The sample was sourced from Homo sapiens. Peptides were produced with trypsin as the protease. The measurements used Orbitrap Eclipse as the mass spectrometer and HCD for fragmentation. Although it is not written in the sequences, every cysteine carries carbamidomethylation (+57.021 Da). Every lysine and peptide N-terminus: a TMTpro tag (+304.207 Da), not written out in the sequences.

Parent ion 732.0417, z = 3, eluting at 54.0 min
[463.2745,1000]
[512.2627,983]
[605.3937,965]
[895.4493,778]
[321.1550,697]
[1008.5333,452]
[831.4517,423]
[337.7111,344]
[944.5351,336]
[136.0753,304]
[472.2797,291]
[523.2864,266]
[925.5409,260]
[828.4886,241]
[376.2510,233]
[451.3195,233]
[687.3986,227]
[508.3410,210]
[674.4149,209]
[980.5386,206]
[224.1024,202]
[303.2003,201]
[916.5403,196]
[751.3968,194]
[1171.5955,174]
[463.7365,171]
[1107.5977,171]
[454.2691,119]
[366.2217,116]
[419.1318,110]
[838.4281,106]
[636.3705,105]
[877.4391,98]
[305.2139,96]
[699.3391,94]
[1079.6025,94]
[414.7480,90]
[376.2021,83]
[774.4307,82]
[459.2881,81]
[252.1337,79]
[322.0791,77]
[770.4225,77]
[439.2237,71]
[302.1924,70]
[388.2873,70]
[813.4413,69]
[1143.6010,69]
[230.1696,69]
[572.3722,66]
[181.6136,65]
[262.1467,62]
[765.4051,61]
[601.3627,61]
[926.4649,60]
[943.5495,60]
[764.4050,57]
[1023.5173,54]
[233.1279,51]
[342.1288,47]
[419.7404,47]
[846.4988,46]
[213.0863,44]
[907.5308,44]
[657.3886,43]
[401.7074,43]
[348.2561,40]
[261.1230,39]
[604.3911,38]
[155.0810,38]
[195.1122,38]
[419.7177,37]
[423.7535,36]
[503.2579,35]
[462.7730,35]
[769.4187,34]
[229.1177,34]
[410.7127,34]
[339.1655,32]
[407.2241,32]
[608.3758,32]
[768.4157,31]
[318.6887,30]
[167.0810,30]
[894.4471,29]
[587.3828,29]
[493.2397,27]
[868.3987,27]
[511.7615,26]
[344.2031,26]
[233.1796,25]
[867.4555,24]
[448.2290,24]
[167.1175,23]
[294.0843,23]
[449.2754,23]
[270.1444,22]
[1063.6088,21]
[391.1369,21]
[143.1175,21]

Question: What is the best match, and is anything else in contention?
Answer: AM(ox)LDSGIYPPGS(ph)PGK
Confidence in the match: very strong

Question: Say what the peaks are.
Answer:
mz,ion
463.2745,y7-H3PO4 2+
512.2627,y7 2+
605.3937,y3
895.4493,b6
1008.5333,b7
831.4517,b6-CH4SO
337.7111,y4-H3PO4 2+
944.5351,b7-CH4SO
136.0753,Imm-Y
523.2864,b2
925.5409,y7-H3PO4
828.4886,y6-H3PO4
376.2510,b1
451.3195,y1
687.3986,b4-CH4SO
508.3410,y2
674.4149,y4-H3PO4
980.5386,a7
303.2003,y3 2+
751.3968,b4
1171.5955,b8
463.7365,y6 2+
1107.5977,b8-CH4SO
366.2217,y5-H3PO4 2+
419.1318,PPGS(ph) internal
838.4281,b5
636.3705,b3
877.4391,b6-H2O
305.2139,intact tag
414.7480,y6-H3PO4 2+
774.4307,b5-CH4SO
459.2881,b2-CH4SO
252.1337,PPG internal
322.0791,PGS(ph) internal
1143.6010,a8
572.3722,b3-CH4SO
926.4649,y6
1023.5173,y7
233.1279,YP-CO internal
348.2561,a1
261.1230,YP internal
155.0810,PG internal
195.1122,PP internal
503.2579,y7-H2O 2+
229.1177,LD internal
608.3758,a3
587.3828,y3-H2O
867.4555,a6
167.1175,PP-CO internal

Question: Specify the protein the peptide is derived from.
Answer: SNARE-associated protein Snapin (SNAPIN, O95295), residues 122 to 136.